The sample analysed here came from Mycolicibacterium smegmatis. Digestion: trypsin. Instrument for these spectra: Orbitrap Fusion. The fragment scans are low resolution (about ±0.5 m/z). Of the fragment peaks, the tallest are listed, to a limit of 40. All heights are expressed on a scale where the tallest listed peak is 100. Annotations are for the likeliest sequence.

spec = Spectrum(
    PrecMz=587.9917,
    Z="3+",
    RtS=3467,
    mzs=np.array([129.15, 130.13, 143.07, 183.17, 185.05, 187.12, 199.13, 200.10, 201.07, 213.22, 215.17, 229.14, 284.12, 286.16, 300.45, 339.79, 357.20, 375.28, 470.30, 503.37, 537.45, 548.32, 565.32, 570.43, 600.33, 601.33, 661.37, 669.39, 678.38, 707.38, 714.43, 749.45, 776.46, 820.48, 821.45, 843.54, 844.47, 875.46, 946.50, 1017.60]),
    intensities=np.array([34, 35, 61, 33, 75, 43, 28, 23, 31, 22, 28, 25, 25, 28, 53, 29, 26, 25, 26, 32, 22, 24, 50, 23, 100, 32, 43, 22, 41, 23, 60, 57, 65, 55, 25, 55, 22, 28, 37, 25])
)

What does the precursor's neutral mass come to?
It is 1760.953 Da, since (m/z − 1.00728) × 3 gives that value.

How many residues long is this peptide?
The peptide has 18 residues.

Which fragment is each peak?
| m/z | ion |
|---|---|
| 183.17 | b4 2+ |
| 339.79 | b7 2+ |
| 375.28 | b8 2+ |
| 503.37 | y5 |
| 548.32 | b6-NH3 |
| 565.32 | b6 |
| 600.33 | y6 |
| 601.33 | y6 isotope |
| 678.38 | b7 |
| 707.38 | b15-H2O 2+ |
| 714.43 | y7 |
| 749.45 | b8 |
| 820.48 | b9 |
| 821.45 | b9 isotope |
| 843.54 | y8 |
| 844.47 | y8 isotope |

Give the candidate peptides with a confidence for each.
LHGGSILAAVENPATGVR [very strong]

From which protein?
Putative ESX-1 scaffolding and assembly protein SaeC (saeC, A0QNH6), residues 324 to 341.